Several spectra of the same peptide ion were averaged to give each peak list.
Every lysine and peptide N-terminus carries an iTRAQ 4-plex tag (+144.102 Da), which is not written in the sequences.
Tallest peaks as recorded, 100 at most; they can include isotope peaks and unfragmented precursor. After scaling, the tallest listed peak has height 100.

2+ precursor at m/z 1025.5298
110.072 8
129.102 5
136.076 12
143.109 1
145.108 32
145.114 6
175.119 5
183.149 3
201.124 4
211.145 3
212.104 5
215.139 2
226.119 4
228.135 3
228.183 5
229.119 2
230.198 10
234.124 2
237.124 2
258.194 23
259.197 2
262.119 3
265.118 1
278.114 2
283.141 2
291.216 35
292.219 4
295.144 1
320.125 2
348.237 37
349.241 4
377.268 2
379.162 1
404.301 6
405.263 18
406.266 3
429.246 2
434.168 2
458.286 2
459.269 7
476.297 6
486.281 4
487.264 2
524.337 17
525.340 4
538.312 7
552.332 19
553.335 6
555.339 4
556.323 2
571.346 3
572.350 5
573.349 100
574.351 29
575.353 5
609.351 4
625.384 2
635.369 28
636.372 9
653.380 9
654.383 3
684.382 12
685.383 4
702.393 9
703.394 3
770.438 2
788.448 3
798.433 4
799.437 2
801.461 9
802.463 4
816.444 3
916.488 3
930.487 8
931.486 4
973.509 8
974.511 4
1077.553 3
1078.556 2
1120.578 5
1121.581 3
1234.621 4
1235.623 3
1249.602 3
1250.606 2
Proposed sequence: LFFTYNFGDVEPQGK [0.99]
Elemental formula: C92[13C]6H140N20[15N]2O26; Theoretical neutral mass: 2049.0451 Da; Intensity explained: 88%; Bond coverage: 14 of 14; Source protein: High molecular weight rhoptry protein 3 (RhopH3, Q8I395); Position in protein: 130-144; Order taken from the database: none
What each peak is: 291.216: y1+, 348.237: y2+, 476.297: y3+, 573.349: y4+, 702.393: y5+, 801.461: y6+, 916.488: y7+, 973.509: y8+, 487.264: y8++, 1120.578: y9+, 1234.621: y10+, 258.194: b1+, 405.263: b2+, 552.332: b3+, 653.380: b4+, 816.444: b5+, 930.487: b6+, 1077.553: b7+, 1249.602: b9+, 458.286: y3-H2O+, 459.269: y3-NH3+, 555.339: y4-H2O+, 556.323: y4-NH3+, 684.382: y5-H2O+, 635.369: b4-H2O+, 798.433: b5-H2O+, 230.198: a1+, 377.268: a2+, 524.337: a3+, 625.384: a4+, 788.448: a5+, 201.124: int(VE-CO), 226.119: int(PQ), 229.119: int(VE), 234.124: int(NF-CO), 237.124: int(TY-CO), 262.119: int(NF), 265.118: int(TY), 278.114: int(YN), 283.141: int(PQG), 295.144: int(FF), 320.125: int(FGD), 379.162: int(TYN), 434.168: int(NFGD), 136.076: Imm-Y, 145.108: cleaved tag, 259.197: b1+ iso1, 292.219: y1+ iso1, 349.241: y2+ iso1, 406.266: b2+ iso1, 525.340: a3+ iso1, 553.335: b3+ iso1, 574.351: y4+ iso1, 575.353: y4+ iso2, 636.372: b4-H2O+ iso1, 654.383: b4+ iso1, 685.383: y5-H2O+ iso1, 703.394: y5+ iso1, 799.437: b5-H2O+ iso1, 802.463: y6+ iso1, 931.486: b6+ iso1, 974.511: y8+ iso1, 1078.556: b7+ iso1, 1121.581: y9+ iso1, 1235.623: y10+ iso1, 1250.606: b9+ iso1

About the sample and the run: The sample derives from Plasmodium falciparum. Dissociation method: HCD.